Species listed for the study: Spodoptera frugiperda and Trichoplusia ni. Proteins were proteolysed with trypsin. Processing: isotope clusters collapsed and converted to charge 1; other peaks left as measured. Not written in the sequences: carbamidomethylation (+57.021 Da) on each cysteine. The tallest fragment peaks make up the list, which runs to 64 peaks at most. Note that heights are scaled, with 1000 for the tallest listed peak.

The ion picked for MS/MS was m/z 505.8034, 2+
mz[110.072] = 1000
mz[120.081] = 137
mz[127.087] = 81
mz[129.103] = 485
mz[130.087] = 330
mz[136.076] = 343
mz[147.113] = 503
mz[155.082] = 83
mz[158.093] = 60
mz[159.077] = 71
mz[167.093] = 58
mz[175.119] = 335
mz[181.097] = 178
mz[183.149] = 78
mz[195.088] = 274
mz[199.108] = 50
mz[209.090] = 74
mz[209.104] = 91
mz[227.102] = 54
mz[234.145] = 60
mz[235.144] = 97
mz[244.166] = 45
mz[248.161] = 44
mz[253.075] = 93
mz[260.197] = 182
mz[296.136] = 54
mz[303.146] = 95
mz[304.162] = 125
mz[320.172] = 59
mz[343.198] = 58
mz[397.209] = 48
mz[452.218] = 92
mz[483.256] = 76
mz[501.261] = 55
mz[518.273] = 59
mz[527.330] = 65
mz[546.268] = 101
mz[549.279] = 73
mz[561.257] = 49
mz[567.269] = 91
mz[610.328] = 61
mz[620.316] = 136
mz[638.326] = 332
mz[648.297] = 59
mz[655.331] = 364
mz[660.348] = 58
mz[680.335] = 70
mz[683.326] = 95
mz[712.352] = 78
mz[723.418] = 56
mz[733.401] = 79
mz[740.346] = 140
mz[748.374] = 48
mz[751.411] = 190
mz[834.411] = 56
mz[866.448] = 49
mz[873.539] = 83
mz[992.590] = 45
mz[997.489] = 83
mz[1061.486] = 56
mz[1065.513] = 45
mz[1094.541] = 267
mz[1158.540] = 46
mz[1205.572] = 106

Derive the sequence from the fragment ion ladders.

The 2+ precursor ion, m/z 505.8034, has neutral mass 1009.592 Da.

Here is the y series, read from the C-terminus and starting from water plus a proton (19.018):
y1 147.113: +128.095 = K
y2 260.197: +113.084 = L/I
y? 873.539: +613.342 = an open gap
What remains between the final y ion and the whole peptide (MH+)? 137.06 = H

For the b series, read from the N-terminus and start from a proton (1.007):
b2 195.088: +194.081 = a gap that fits G + H (order open)
b3 296.136: +101.048 = T
b? 638.326: +342.190 = a gap that fits R + W (order open)
b? 751.411: +113.085 = L/I
What is left from the last b ion to MH+ less water: 241.18 = a gap that fits K + L/I (order open)

b 195.088 plus y 873.539 differs from the neutral mass plus two protons by 57.02 = G

These steps get as far as HGT[342.190 Da]LLK, leaving the gaps open. Leu and Ile weigh the same, so both are written L.

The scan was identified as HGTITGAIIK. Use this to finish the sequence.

342.190: ITGA, 342.190 by calculation
Total: 1009.592 Da calculated, 1009.592 Da from the precursor.

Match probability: 99%
Marked peaks: [(147.113, "y1"), (260.197, "y2"), (873.539, "y9"), (195.088, "b2"), (296.136, "b3"), (638.326, "b7"), (751.411, "b8"), (129.103, "y1-H2O"), (130.087, "y1-NH3"), (549.279, "b6-H2O"), (620.316, "b7-H2O"), (733.401, "b8-H2O"), (167.093, "a2"), (610.328, "a7"), (723.418, "a8"), (343.198, "int. ITGA"), (110.072, "immonium H")]